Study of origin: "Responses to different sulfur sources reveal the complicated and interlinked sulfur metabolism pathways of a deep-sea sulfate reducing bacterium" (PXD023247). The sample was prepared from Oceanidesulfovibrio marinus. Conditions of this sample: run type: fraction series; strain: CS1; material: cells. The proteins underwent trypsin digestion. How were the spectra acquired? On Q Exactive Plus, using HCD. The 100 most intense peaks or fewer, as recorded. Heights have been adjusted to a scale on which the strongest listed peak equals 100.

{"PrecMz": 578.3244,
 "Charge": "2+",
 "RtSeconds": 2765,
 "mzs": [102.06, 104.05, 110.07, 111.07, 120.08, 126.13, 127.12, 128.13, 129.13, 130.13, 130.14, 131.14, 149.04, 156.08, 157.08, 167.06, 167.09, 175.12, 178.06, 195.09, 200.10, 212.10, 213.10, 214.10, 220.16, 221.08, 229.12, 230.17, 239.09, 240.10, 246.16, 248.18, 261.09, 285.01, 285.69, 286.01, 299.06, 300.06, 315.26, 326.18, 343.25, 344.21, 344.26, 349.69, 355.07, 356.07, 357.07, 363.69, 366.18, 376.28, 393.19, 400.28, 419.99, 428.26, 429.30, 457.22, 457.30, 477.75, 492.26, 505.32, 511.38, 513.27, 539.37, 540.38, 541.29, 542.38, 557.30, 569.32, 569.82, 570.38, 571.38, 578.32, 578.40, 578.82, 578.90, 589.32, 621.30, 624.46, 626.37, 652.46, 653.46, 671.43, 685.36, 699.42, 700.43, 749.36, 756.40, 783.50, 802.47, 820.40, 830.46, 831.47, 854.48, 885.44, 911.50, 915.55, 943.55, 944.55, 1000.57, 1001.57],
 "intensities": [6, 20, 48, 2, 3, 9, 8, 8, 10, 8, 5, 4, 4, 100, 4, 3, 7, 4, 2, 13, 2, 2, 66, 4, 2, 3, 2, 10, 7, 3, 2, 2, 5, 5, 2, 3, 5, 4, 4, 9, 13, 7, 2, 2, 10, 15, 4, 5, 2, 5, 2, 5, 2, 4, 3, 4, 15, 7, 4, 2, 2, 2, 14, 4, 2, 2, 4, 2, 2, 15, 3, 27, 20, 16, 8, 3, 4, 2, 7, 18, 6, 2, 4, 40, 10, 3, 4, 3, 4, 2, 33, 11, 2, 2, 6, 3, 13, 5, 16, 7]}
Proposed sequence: (+229.16)-NLIEMLGH (near certain)
Modifications: a TMT 6/10/11-plex tag on the N-terminus | Elemental formula: C48[13C]4H87N12[15N]O14S | Calculated mass: 1154.6321 Da | Error: +1.9 ppm | Bond coverage: 7 of 7 | From protein: Beta sliding clamp (DQK91_03980, A0A6P1ZNG6) | Position in protein: 334-341 | Protein's organism: Oceanidesulfovibrio marinus
Peak identities:
156.08 → y1
213.10 → y2
110.07 → immonium H
699.42 → b4
830.46 → b5
578.32 → prec 2+
104.05 → immonium M
1000.57 → b7
578.82 → prec 2+ isotope
457.30 → b2
570.38 → b3
943.55 → b6
195.09 → y2-H2O
831.47 → b5 isotope
700.43 → b4 isotope
129.13 → reporter ion
230.17 → intact tag
126.13 → reporter ion
326.18 → y3
130.13 → reporter ion
127.12 → reporter ion
128.13 → reporter ion
1001.57 → b7 isotope
344.21 → b1
102.06 → immonium E
944.55 → b6 isotope
130.14 → reporter ion
261.09 → int EM
131.14 → reporter ion
157.08 → y1 isotope
802.47 → a5
214.10 → y2 isotope
457.22 → y4
915.55 → a6
429.30 → a2
571.38 → b3 isotope
671.43 → a4
542.38 → a3
569.82 → prec-H2O 2+ isotope
111.07 → immonium H isotope
569.32 → prec-H2O 2+